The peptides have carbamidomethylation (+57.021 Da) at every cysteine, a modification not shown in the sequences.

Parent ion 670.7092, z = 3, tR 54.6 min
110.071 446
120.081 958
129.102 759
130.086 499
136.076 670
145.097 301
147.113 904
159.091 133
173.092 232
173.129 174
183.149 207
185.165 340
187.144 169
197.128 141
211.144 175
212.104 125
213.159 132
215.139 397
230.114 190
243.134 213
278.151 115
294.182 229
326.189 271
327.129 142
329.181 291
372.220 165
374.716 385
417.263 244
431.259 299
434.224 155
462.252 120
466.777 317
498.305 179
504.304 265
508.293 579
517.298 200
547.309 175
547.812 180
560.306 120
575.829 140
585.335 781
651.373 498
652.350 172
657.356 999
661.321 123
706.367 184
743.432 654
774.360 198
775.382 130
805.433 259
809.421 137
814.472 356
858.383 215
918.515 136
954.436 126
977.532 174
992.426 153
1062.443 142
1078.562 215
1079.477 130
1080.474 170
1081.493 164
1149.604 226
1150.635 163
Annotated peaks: y1 +K = 147.11, y4 +SAE = 434.22, y5 +I = 547.31, y7 +PV = 743.43, y7^2+ = 372.22, y8 +A = 814.47, y9 +Y = 977.53, y11 +AT = 1149.60, b4 = 504.30, b5 +F = 651.37, b5^2+ = 326.19, b6^2+ +P = 374.72, b7^2+ +L = 431.26, b8^2+ +A = 466.78, b9^2+ +T = 517.30, y1-H2O = 129.10, y1-NH3 = 130.09, y3-H2O = 329.18, b9-H2O^2+ = 508.29, internal AT-CO = 145.10, internal AT = 173.09, internal PL-CO = 183.15, internal VI-CO = 185.17, internal PV = 197.13, internal PL = 211.14, internal VI = 213.16, H immonium = 110.07, F immonium = 120.08, Y immonium = 136.08
Proposed peptide: PRIHFPLATYAPVISAEK
Probability correct: 0.99
Modified residues: none; Monoisotopic mass: 2009.1098 Da; Cleavages seen: 11 of 17; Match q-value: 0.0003; Precursor neutral mass: 2009.106 Da; Specificity: one end was not made by the enzyme; Order not fixed by the main ion series: P1-H4, P12-V13, S15-E17

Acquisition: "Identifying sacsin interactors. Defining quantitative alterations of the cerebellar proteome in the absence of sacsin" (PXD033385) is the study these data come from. The study's record names Homo sapiens and Mus musculus. Experimental condition: strain: C57BL/6; material: cerebellum; genotype: Sacs knockout; extract: whole tissue lysate (8 M urea); method: Orbitrap Exploris 480. The protein sample was treated with trypsin for digestion. For these spectra the fragmentation method was HCD.